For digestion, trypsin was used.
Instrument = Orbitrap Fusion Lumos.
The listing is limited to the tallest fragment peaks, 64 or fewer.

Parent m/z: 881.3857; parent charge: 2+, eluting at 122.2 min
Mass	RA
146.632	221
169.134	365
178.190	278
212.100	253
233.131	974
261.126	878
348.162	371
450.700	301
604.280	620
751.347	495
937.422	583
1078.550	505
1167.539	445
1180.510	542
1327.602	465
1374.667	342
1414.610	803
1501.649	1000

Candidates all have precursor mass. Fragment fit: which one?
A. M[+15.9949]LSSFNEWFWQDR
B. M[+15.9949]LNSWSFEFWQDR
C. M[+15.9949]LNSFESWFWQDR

Answer: A, M[+15.9949]LSSFNEWFWQDR.

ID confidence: 0.99
Annotated peaks: 604.280: y4 | 751.347: y5 | 937.422: y6 | 1180.510: y8 | 1327.602: y9 | 1414.610: y10 | 1501.649: y11 | 261.126: b2 | 348.162: b3 | 233.131: a2